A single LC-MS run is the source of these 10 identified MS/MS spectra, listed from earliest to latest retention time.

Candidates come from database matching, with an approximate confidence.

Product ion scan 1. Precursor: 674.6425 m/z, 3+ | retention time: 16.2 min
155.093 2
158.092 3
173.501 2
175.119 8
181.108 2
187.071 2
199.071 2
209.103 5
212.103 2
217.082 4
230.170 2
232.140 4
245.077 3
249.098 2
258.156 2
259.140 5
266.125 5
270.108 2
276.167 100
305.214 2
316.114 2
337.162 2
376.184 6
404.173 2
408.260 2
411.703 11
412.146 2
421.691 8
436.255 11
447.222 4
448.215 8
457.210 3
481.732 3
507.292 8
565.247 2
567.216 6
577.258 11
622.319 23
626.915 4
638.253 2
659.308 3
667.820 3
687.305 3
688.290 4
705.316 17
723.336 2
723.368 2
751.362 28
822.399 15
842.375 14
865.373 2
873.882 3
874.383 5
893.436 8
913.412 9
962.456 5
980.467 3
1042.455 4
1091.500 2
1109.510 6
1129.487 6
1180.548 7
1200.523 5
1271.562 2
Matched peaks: y1 +R 175.119, y2 +T 276.167, y4 +GD 448.215, y5 +E 577.258, y6 +Q 705.316, y7 +H 842.375, y7²⁺ 421.691, y8 +A 913.412, y8²⁺ 457.210, y9 +E 1042.455, y10 +S 1129.487, y10²⁺ 565.247, y11 +A 1200.523, y12 +A 1271.562, b1 +(+304.21)-M 436.255, b2 +A 507.292, b3 +D 622.319, b4 +E 751.362, b5 +A 822.399, b6 +A 893.436, b7 +S 980.467, b8 +E 1109.510, b9 +A 1180.548, b10²⁺ +H 659.308, b11²⁺ +Q 723.336, b14²⁺ +EGD 873.882, y1-NH3 158.092, y2-H2O 258.156, y2-NH3 259.140, y6-H2O 687.305, y6-NH3 688.290, b7-H2O 962.456, b8-H2O 1091.500, b14-NH3²⁺ 865.373, a1 408.260, a4 723.368, internal-AH-CO 181.108, internal-AD 187.071, internal-SE-H2O 199.071, internal-AH 209.103, internal-SE 217.082, internal-DE 245.077, internal-HQ 266.125, internal-ADE 316.114, internal-AHQ 337.162, intact tag 305.214, b14²⁺+i 874.383
Suggested sequence: (+304.21)-MADEAASEAHQEGDTR (99%)
Modifications: a TMTpro tag on the N-terminus
Share of listed intensity explained: 87%
Bonds covered: 14 of 15

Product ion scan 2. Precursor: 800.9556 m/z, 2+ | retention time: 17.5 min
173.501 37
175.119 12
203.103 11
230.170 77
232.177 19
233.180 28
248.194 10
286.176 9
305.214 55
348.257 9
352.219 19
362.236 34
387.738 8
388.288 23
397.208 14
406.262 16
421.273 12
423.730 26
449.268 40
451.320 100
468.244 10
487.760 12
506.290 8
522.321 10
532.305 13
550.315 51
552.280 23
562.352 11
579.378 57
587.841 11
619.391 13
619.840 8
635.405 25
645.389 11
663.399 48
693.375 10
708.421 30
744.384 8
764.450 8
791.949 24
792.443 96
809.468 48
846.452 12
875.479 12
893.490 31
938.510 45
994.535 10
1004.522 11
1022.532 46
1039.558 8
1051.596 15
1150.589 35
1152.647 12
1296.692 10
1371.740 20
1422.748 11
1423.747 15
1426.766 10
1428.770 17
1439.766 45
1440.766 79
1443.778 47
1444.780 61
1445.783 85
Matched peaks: y1 +K(+304.21) 451.320, y2 +Q 579.378, y3 +E 708.421, y4 +T 809.468, y5 +E 938.510, y6 +I 1051.596, y7 +T 1152.647, b1 +(+304.21)-G 362.236, b2 +S 449.268, b3 +T 550.315, b4 +I 663.399, b5 +E 792.443, b6 +T 893.490, b7 +E 1022.532, b8 +Q 1150.589, y2-NH3 562.352, b3-H2O 532.305, b4-H2O 645.389, b6-H2O 875.479, b7-H2O 1004.522, a2 421.273, a3 522.321, a4 635.405, a5 764.450, a7 994.535, prec-H2O²⁺ 791.949, intact tag 305.214
Suggested sequence: (+304.21)-GSTIETEQK(+304.21) (99%)
Modifications: a TMTpro tag on the N-terminus and a TMTpro tag on K9
Share of listed intensity explained: 51%
Bonds covered: 8 of 8

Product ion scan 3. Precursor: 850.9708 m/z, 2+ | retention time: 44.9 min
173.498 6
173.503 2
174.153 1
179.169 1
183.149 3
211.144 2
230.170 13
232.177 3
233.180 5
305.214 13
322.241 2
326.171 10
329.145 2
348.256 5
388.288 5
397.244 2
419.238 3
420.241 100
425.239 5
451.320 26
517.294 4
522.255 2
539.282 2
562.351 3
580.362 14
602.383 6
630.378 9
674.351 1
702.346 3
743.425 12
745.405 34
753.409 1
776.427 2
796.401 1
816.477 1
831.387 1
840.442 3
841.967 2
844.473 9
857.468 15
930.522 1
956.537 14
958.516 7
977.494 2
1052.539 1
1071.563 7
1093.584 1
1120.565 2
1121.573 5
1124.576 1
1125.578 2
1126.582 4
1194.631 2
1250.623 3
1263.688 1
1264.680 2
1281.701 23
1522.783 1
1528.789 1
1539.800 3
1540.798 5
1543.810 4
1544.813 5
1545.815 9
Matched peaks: y1 +K(+304.21) 451.320, y2 +E 580.362, y3 +Y 743.425, y4 +N 857.468, y5 +V 956.537, y6 +D 1071.563, y8 +PI 1281.701, b1 +(+304.21)-D 420.241, b2 +P 517.294, b3 +I 630.378, b4 +D 745.405, b5 +V 844.473, b6 +N 958.516, b7 +Y 1121.573, b8 +E 1250.623, y2-H2O 562.351, y4-NH3 840.442, y8-H2O 1263.688, y8-NH3 1264.680, a3 602.383, a5 816.477, a6 930.522, a7 1093.584, prec-H2O²⁺ 841.967, internal-PI-CO 183.149, internal-PI 211.144, internal-PID 326.171, internal-DVN 329.145, internal-PIDV 425.239, internal-PIDVN 539.282, internal-PIDVNY 702.346, intact tag 305.214
Suggested sequence: (+304.21)-DPIDVNYEK(+304.21) (99%)
Modifications: a TMTpro tag on the N-terminus and a TMTpro tag on K9
Share of listed intensity explained: 77%
Bonds covered: 8 of 8

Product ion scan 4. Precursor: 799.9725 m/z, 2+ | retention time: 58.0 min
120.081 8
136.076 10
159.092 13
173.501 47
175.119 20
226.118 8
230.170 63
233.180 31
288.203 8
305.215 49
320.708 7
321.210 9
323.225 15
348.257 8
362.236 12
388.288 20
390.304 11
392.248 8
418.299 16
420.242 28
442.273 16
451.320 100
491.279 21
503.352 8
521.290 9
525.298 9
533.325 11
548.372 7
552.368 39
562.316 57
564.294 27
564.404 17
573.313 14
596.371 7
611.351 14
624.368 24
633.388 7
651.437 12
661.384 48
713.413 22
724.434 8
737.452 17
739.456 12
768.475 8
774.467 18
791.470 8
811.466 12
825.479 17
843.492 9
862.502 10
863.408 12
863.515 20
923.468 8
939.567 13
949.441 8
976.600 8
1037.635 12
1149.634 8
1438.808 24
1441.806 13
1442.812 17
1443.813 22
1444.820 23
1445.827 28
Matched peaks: y1 +K(+304.21) 451.320, y2 +T 552.368, y4 +SW 825.479, y6 +VI 1037.635, b1 +(+304.21)-D 420.242, b2 +A 491.279, b3 +A 562.316, b4 +V 661.384, b5 +I 774.467, b6-H2O 843.492, a1 392.248, a4 633.388, immonium W 159.092, intact tag 305.215
Suggested sequence: (+304.21)-DAAVISWTK(+304.21) (99%)
Modifications: a TMTpro tag on the N-terminus and a TMTpro tag on K9
Share of listed intensity explained: 36%
Bonds covered: 7 of 8

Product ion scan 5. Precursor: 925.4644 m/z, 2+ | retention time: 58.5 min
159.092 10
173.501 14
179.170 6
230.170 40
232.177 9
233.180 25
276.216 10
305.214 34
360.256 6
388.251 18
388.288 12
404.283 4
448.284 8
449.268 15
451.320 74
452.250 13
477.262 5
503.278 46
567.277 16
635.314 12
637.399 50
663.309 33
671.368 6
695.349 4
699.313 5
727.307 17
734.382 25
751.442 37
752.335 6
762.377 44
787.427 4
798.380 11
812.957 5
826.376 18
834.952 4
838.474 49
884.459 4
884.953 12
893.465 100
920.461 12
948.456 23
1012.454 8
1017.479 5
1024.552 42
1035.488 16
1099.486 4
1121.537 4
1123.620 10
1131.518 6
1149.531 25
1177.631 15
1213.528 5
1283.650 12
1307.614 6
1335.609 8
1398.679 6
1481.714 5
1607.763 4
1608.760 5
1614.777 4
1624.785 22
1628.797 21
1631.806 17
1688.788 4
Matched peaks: y1 +K(+304.21) 451.320, y2 +W 637.399, y3 +N 751.442, y4 +S 838.474, y5 +W 1024.552, y6 +V 1123.620, y7 +C(+57.02) 1283.650, y8 +D 1398.679, b1 +(+304.21)-M(+15.99) 452.250, b2 +D 567.277, b3 +C(+57.02) 727.307, b4 +V 826.376, b5 +W 1012.454, b6 +S 1099.486, b7 +N 1213.528, b2-CH4SO 503.278, b3-CH4SO 663.309, b4-CH4SO 762.377, b5-CH4SO 948.456, b6-CH4SO 1035.488, b7-CH4SO 1149.531, b8-CH4SO 1335.609, a3 699.313, a4 798.380, prec-CH4SO²⁺ 893.465, immonium W 159.092, intact tag 305.214
Suggested sequence: (+304.21)-M(+15.99)DC(+57.02)VWSNWK(+304.21) (99%)
Modifications: a TMTpro tag on the N-terminus, oxidation on M1, carbamidomethylation on C3 and a TMTpro tag on K9
Share of listed intensity explained: 65%
Bonds covered: 8 of 8

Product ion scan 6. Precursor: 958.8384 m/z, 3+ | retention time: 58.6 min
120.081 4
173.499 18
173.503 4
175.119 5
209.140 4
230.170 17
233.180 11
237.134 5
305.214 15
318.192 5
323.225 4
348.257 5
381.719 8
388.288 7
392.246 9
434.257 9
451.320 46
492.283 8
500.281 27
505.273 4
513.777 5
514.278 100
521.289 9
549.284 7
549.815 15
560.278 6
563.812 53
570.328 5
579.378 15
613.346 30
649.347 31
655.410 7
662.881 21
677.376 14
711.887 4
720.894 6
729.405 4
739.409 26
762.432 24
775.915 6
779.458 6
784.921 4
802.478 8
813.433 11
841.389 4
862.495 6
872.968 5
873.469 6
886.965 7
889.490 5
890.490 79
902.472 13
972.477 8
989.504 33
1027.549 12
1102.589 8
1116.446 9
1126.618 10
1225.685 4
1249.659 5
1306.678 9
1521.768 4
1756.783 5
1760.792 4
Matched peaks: y1 +K(+304.21) 451.320, y2 +Q 579.378, y3 +C(+57.02) 739.409, y4 +Y 902.472, y5 +S 989.504, y6 +I 1102.589, y7 +F 1249.659, y8 +G 1306.678, y10 +SQ 1521.768, b1 +(+304.21)-S 392.246, b2 +E 521.289, b3 +Q 649.347, b4 +L 762.432, b5 +Q 890.490, b6 +H 1027.549, b6²⁺ 514.278, b7 +V 1126.618, b7²⁺ 563.812, b8 +V 1225.685, b8²⁺ 613.346, b9²⁺ +Q 677.376, b10²⁺ +S 720.894, b11²⁺ +Q 784.921, b12²⁺ +G 813.433, b13²⁺ +F 886.965, y5-NH3 972.477, b5-NH3 873.469, b6-H2O²⁺ 505.273, b10-H2O²⁺ 711.887, b11-H2O²⁺ 775.915, a5 862.495, internal-HV-CO 209.140, internal-HV 237.134, immonium F 120.081, intact tag 305.214
Suggested sequence: (+304.21)-SEQLQHVVQSQGFISYC(+57.02)QK(+304.21) (99%)
Modifications: a TMTpro tag on the N-terminus, carbamidomethylation on C17 and a TMTpro tag on K19
Share of listed intensity explained: 72%
Bonds covered: 18 of 18

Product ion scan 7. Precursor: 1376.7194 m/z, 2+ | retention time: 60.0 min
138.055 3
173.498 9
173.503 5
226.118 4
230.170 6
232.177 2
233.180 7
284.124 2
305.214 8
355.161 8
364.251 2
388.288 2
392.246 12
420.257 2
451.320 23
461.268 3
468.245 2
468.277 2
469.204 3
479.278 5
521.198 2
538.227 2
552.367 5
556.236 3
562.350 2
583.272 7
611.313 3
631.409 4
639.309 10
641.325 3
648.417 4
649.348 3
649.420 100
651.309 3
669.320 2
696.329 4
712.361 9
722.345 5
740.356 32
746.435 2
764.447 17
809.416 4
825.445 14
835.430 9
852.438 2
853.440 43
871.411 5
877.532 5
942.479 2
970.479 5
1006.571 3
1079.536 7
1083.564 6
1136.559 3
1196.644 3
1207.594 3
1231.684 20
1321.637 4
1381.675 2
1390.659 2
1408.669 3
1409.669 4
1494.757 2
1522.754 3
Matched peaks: y1 +K(+304.21) 451.320, y2 +T 552.367, y3 +P 649.420, y4 +D 764.447, y5 +I 877.532, y6 +E 1006.571, y8 +PQ 1231.684, b1 +(+304.21)-S 392.246, b2 +S 479.278, b3 +C(+57.02) 639.309, b4 +T 740.356, b5 +L 853.440, b7 +PE 1079.536, b8 +G 1136.559, b9 +A 1207.594, b10 +N 1321.637, b11 +S 1408.669, y3-H2O 631.409, y4-H2O 746.435, b2-H2O 461.268, b4-H2O 722.345, b5-H2O 835.430, b11-H2O 1390.659, a1 364.251, a3 611.313, a4 712.361, a5 825.445, internal-PQ 226.118, internal-PEG 284.124, internal-PQE 355.161, internal-LPQE 468.245, internal-PEGAN 469.204, internal-PEGANS 556.236, internal-PQEID 583.272, intact tag 305.214, b11+i 1409.669
Suggested sequence: (+304.21)-SSC(+57.02)TLPEGANSLPQEIDPTK(+304.21) (99%)
Modifications: a TMTpro tag on the N-terminus, carbamidomethylation on C3 and a TMTpro tag on K20
Share of listed intensity explained: 80%
Bonds covered: 17 of 19

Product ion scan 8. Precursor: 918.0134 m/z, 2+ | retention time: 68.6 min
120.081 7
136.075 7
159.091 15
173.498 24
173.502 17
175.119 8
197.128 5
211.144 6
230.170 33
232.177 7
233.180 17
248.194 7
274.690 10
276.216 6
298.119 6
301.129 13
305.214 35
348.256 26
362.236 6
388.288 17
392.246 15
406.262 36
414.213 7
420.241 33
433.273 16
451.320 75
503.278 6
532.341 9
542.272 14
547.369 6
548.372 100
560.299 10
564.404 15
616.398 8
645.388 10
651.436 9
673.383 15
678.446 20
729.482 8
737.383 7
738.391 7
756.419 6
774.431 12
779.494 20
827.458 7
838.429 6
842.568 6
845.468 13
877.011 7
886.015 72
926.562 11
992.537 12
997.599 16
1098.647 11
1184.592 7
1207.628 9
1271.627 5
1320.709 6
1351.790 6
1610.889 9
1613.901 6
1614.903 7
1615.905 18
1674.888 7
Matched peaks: y1 +K(+304.21) 451.320, y2 +L 564.404, y3 +N 678.446, y4 +T 779.494, y5 +F 926.562, y6 +A 997.599, y7 +T 1098.647, b1 +(+304.21)-D 420.241, b4 +M(+15.99)GL 737.383, b5 +T 838.429, b9 1271.627, y10-CH4SO 1351.790, b2-CH4SO 503.278, b3-CH4SO 560.299, b4-CH4SO 673.383, b5-CH4SO 774.431, b6-CH4SO 845.468, b7-CH4SO 992.537, b9-CH4SO 1207.628, b10-CH4SO 1320.709, a1 392.246, prec-CH4SO²⁺ 886.015, immonium F 120.081, intact tag 305.214
Suggested sequence: (+304.21)-DM(+15.99)GLTAFTNLK(+304.21) (99%)
Modifications: a TMTpro tag on the N-terminus, oxidation on M2 and a TMTpro tag on K11
Share of listed intensity explained: 45%
Bonds covered: 8 of 10

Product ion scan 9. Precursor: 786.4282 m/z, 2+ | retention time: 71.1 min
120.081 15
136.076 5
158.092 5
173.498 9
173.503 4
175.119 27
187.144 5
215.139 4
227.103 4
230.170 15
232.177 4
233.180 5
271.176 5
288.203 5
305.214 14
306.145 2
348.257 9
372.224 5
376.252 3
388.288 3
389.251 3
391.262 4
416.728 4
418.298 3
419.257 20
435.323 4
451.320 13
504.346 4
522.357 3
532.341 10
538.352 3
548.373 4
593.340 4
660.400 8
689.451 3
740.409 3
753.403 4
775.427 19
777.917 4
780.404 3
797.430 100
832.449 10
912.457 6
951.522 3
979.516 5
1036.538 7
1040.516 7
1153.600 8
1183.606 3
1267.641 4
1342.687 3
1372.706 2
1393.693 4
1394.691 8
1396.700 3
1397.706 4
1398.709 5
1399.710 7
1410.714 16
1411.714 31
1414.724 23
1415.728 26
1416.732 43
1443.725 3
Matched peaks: y1 +R 175.119, y2 +L 288.203, y3 +T 389.251, y5 +GF 593.340, y6 +F 740.409, y7 +G 797.430, y8 +D 912.457, y9 +Q 1040.516, y10 +L 1153.600, b1 +(+304.21)-N 419.257, b2 +L 532.341, b3 +Q 660.400, b4 +D 775.427, b5 +G 832.449, b6 +F 979.516, b7 +G 1036.538, b8 +F 1183.606, y1-NH3 158.092, y2-NH3 271.176, y3-NH3 372.224, y7-NH3 780.404, a1 391.262, a2 504.346, a6 951.522, prec-NH3²⁺ 777.917, internal-TL-CO 187.144, internal-TL 215.139, internal-GFT 306.145, immonium F 120.081, intact tag 305.214
Suggested sequence: (+304.21)-NLQDGFGFTLR (99%)
Modifications: a TMTpro tag on the N-terminus
Share of listed intensity explained: 53%
Bonds covered: 10 of 10

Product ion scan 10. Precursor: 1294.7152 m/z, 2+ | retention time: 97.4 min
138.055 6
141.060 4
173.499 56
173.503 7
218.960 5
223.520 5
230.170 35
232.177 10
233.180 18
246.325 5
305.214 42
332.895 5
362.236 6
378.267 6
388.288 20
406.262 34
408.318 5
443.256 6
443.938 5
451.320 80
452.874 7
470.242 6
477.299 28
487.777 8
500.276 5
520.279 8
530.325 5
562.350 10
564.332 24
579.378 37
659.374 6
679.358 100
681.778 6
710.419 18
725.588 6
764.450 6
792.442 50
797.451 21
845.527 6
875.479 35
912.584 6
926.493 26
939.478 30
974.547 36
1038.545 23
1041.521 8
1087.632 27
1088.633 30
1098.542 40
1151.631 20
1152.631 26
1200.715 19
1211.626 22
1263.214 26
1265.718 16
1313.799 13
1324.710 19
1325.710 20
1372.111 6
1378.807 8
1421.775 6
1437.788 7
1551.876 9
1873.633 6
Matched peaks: y1 +K(+304.21) 451.320, y2 +Q 579.378, y3 +M 710.419, y4 +S 797.451, y5 +E 926.493, y6 +D 1041.521, y7 +G 1098.542, y8 +L 1211.626, y9 +L 1324.710, y10 +L 1437.788, b1 +(+304.21)-T 406.262, b2 +A 477.299, b3 +S 564.332, b4 +D 679.358, b5 +L 792.442, b6 +M(+15.99) 939.478, b7 +V 1038.545, b8 +L 1151.631, y2-NH3 562.350, b6-CH4SO 875.479, b7-CH4SO 974.547, b8-CH4SO 1087.632, b9-CH4SO 1200.715, b10-CH4SO 1313.799, a1 378.267, a5 764.450, intact tag 305.214, b8-CH4SO+i 1088.633, b8+i 1152.631, y9+i 1325.710
Suggested sequence: (+304.21)-TASDLM(+15.99)VLLLLGDESMQK(+304.21) (99%)
Modifications: a TMTpro tag on the N-terminus, oxidation on M6 and a TMTpro tag on K18
Share of listed intensity explained: 71%
Bonds covered: 17 of 17

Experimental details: Sample species: Rattus norvegicus. The sample: material: whole brain. Enzyme used for proteolysis: trypsin. Instrument: Orbitrap Fusion, HCD.